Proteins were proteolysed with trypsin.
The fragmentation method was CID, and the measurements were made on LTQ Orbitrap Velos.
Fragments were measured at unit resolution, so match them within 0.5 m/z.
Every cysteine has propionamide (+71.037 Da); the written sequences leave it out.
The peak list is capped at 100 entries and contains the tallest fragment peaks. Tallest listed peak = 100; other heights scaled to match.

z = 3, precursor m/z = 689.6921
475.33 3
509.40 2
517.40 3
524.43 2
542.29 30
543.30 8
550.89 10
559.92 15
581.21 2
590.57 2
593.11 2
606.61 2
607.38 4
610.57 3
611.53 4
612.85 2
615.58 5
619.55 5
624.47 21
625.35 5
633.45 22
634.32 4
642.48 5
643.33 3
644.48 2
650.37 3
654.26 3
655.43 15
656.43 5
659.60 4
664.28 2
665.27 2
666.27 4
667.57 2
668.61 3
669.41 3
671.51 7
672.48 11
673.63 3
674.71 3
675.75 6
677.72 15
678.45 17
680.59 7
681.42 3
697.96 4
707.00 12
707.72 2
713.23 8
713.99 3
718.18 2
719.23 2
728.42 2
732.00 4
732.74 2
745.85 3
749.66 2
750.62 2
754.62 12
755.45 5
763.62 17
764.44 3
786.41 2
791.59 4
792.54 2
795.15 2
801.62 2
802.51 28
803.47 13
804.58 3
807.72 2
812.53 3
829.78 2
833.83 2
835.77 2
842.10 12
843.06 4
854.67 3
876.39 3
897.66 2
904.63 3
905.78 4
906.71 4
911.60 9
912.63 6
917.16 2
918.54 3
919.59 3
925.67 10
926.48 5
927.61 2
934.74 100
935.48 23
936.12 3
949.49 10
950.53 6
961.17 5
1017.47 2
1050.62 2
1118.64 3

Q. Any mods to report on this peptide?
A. No, nothing to report.

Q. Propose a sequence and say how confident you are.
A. {"AQGQTRPDYTFFLPQGLK": "high"}

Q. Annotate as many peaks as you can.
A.
542.29,y_5
655.43,y_6
802.51,y_7
949.49,y_8
1050.62,y_9
842.10,y_14++
934.74,y_16++
1017.47,b_9
1118.64,b_10
559.92,b_10++
633.45,b_11++
707.00,b_12++
763.62,b_13++
925.67,y_16-H2O++
550.89,b_10-H2O++
754.62,b_13-H2O++
624.47,b_11-H2O++ or b_6-H2O
543.30,y_5 isotope
656.43,y_6 isotope
803.47,y_7 isotope
950.53,y_8 isotope

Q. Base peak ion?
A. The peak at m/z 934.74 is the ion y_16++, which here means the last 16 residues (GQTRPDYTFFLPQGLK), charge 2+.

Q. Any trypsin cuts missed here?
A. No.